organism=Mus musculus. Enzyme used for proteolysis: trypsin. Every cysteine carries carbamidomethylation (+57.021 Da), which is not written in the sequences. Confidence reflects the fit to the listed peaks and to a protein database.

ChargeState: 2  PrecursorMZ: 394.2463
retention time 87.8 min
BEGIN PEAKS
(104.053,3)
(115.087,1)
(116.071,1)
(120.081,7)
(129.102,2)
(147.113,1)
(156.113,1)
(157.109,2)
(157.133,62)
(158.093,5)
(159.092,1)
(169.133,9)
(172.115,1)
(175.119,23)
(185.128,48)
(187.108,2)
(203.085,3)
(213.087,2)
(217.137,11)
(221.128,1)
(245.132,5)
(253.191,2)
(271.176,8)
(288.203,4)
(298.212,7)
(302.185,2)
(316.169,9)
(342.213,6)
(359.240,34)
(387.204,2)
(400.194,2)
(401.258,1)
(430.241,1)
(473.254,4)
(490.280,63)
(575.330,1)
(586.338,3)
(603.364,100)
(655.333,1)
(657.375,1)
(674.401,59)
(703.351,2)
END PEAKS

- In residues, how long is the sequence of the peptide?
  Residue count: 7.

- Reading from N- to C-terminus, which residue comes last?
  Arginine, written R.

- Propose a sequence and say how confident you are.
    LALMALR	99%

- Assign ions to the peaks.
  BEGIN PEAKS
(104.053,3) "Imm-M"
(115.087,1) "?"
(116.071,1) "?"
(120.081,7) "?"
(129.102,2) "?"
(147.113,1) "?"
(156.113,1) "?"
(157.109,2) "y1-H2O"
(157.133,62) "a2"
(158.093,5) "y1-NH3"
(159.092,1) "?"
(169.133,9) "?"
(172.115,1) "?"
(175.119,23) "y1"
(185.128,48) "b2"
(187.108,2) "?"
(203.085,3) "internal-MA"
(213.087,2) "?"
(217.137,11) "internal-LM-CO"
(221.128,1) "?"
(245.132,5) "internal-LM"
(253.191,2) "?"
(271.176,8) "y2-NH3"
(288.203,4) "y2"
(298.212,7) "b3"
(302.185,2) "y5^2"
(316.169,9) "internal-ALM"
(342.213,6) "y3-NH3"
(359.240,34) "y3"
(387.204,2) "internal-ALMA"
(400.194,2) "?"
(401.258,1) "?"
(430.241,1) "?"
(473.254,4) "y4-NH3"
(490.280,63) "y4"
(575.330,1) "?"
(586.338,3) "y5-NH3"
(603.364,100) "y5"
(655.333,1) "?"
(657.375,1) "y6-NH3"
(674.401,59) "y6"
(703.351,2) "?"
END PEAKS

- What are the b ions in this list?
  b2 and b3.